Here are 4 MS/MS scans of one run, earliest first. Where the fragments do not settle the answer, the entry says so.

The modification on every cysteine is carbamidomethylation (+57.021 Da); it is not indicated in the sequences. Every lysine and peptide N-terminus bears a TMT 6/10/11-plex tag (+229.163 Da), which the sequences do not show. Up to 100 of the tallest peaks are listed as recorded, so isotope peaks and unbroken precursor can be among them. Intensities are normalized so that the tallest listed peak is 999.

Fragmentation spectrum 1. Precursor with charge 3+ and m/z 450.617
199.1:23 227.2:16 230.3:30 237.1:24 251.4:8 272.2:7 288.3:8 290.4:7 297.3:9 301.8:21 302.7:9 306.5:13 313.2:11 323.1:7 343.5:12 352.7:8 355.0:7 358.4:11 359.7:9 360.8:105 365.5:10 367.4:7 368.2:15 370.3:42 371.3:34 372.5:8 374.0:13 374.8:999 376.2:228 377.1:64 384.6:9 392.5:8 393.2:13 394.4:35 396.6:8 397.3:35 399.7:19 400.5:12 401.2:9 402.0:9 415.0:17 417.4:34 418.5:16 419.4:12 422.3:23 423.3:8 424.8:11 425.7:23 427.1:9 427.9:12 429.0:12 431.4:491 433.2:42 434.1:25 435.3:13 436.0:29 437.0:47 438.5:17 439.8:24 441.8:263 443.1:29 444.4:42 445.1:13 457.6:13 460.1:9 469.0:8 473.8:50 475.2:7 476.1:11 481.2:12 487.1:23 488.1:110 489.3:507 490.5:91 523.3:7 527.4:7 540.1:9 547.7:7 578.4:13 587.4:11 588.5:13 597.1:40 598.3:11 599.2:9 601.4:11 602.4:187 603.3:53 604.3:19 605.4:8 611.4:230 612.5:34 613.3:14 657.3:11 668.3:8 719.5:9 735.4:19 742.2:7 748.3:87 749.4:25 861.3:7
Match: YFAHIIK (confidence 80%)
Annotated peaks: 301.8 (y3^2+); 370.3 (y4^2+); 374.8 (b4^2+); 376.2 (y1); 377.1 (y1 isotope); 431.4 (b5^2+); 488.1 (b6^2+); 489.3 (y2); 490.5 (y2 isotope); 602.4 (y3); 603.3 (y3 isotope); 611.4 (b3); 612.5 (b3 isotope); 748.3 (b4); 749.4 (b4 isotope)

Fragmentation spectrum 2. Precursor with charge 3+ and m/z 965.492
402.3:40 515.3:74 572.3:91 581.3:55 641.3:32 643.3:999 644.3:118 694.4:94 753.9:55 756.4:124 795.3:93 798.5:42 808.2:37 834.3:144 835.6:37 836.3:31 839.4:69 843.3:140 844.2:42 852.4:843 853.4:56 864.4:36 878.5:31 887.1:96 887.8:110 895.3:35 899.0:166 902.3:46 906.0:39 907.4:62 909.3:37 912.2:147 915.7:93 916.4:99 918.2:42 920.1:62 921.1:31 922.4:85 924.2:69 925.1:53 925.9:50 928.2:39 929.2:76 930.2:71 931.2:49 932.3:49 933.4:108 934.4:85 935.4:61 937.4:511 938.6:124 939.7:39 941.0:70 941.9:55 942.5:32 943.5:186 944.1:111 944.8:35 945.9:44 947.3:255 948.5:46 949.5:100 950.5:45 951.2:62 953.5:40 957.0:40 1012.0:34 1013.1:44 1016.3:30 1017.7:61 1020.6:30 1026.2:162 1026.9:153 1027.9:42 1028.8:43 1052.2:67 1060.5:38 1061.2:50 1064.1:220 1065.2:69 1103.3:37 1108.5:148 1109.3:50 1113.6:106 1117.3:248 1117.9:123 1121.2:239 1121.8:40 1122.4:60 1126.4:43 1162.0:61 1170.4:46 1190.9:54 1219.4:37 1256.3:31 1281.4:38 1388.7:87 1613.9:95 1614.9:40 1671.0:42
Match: GDIGPP(ox)GPQGPP(ox)GPQGPNGLSIPGEQGR (confidence 65%)
Annotated peaks: 515.3 (b3); 572.3 (b4); 643.3 (y6); 644.3 (y6 isotope); 753.9 (y15^2+); 756.4 (y7); 839.4 (b7); 843.3 (y8); 844.2 (y8 isotope); 887.8 (y18^2+); 916.4 (y19^2+); 1026.2 (b20^2+); 1113.6 (y23^2+); 1121.2 (b10); 1162.0 (y24^2+); 1281.4 (y13); 1388.7 (b13); 1613.9 (b15); 1614.9 (b15 isotope)

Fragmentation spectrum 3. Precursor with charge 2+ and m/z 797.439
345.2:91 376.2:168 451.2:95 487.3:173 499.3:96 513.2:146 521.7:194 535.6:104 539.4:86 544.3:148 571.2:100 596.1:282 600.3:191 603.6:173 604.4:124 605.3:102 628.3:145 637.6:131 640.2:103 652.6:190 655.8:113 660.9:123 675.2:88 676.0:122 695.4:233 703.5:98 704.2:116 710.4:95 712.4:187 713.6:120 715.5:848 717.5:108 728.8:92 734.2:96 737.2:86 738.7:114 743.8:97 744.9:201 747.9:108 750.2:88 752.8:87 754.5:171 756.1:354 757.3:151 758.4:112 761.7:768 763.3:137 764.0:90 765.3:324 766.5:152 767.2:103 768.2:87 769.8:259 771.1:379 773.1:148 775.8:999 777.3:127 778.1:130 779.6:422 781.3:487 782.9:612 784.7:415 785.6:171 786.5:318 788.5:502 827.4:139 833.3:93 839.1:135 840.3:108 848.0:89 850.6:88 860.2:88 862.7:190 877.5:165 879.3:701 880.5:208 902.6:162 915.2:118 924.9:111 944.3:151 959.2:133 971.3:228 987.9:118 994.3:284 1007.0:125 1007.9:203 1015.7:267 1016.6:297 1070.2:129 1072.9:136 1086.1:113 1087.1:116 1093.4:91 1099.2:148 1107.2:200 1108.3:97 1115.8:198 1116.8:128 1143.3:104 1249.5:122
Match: TRLDSSIRNM(ox)R (confidence 60%)
Annotated peaks: 487.3 (b2); 600.3 (b3); 715.5 (b4); 788.5 (precursor-H2O^2+); 879.3 (y7); 994.3 (y8)

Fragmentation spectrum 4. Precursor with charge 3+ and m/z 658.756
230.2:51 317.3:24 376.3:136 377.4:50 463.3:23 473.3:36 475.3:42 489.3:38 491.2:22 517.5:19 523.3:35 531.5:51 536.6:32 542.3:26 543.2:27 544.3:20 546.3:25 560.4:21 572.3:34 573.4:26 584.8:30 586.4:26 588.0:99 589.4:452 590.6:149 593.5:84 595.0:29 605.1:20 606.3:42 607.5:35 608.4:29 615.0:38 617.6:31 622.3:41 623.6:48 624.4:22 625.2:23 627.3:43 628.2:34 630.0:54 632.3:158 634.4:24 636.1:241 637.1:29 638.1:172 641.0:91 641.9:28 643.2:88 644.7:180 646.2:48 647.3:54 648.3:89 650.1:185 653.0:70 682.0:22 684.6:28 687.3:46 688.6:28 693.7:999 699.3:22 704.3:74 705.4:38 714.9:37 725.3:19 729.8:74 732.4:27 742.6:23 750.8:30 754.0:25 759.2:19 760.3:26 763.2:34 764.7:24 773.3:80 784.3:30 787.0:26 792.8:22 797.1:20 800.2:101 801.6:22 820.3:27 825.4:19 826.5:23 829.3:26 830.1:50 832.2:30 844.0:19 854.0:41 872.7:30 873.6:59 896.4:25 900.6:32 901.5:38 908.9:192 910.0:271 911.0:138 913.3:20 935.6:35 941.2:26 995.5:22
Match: SLSGLILKN(deam)NVK (confidence 95%) or SLSGLILKNN(deam)VK (confidence 5%)
The site of the modification is ambiguous.
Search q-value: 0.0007
Annotated peaks for the first candidate: 376.3 (y1); 475.3 (y2); 588.0 (y6^2+); 589.4 (y3); 590.6 (y3 isotope); 636.1 (b8^2+); 644.7 (y7^2+); 693.7 (b9^2+); 704.3 (y4); 705.4 (y4 isotope); 773.3 (y10^2+); 800.2 (b11^2+)

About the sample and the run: The sample was sourced from Homo sapiens. The sample: run type: fraction series; material: hiPSC-derived pancreatic endocrine cells and adult pancreatic islets (mixed in TMT pool); extract: basic pH reversed-phase peptide fraction. Proteins were cut into peptides with trypsin. Acquired on Orbitrap Fusion with CID. Low-resolution MS/MS; allow 0.5 m/z on fragment masses.